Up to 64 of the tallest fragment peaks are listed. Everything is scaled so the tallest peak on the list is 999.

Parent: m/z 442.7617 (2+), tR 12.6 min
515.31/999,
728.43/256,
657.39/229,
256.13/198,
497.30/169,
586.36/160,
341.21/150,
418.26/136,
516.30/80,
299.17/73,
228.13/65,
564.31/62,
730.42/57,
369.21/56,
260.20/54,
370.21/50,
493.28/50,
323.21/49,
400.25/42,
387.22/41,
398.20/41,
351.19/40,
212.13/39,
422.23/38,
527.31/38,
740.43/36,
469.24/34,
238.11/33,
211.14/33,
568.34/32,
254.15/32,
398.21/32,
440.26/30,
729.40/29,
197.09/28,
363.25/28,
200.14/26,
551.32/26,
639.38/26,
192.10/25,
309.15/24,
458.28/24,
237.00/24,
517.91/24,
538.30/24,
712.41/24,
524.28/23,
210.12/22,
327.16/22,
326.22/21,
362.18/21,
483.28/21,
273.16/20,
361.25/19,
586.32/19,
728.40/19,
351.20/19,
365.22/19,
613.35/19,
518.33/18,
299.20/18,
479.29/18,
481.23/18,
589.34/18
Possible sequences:
1. [+57.0215]-VAAAPGTLK, probability 0.90
Mods: carbamidomethylation on the N-terminus; Theoretical neutral mass: 883.5127 Da; Precursor mass error: -4.4 ppm; Share of listed intensity explained: 64%; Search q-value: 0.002; Stretches of unproven order: L8-K9
Peak identities: [(200.14, "a2"), (210.12, "b2-H2O"), (228.13, "b2"), (256.13, "int(PGT)"), (260.20, "y2"), (299.17, "b3"), (361.25, "y3"), (369.21, "int(PGTL)"), (370.21, "b4"), (400.25, "y4-H2O"), (418.26, "y4"), (497.30, "y5-H2O"), (515.31, "y5"), (524.28, "b6"), (568.34, "y6-H2O"), (586.36, "y6"), (639.38, "y7-H2O"), (657.39, "y7"), (728.43, "y8")]

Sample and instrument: Sample source (organism): Rattus norvegicus. Recorded for this sample: material: primary oligodendrocyte culture cells; treatment: anti-PAK1 immunoprecipitation; time: 4 days in vitro; extract: PAK1 immunoprecipitate, in-gel trypsin digest. Proteolytic enzyme: trypsin. Run on timsTOF Pro.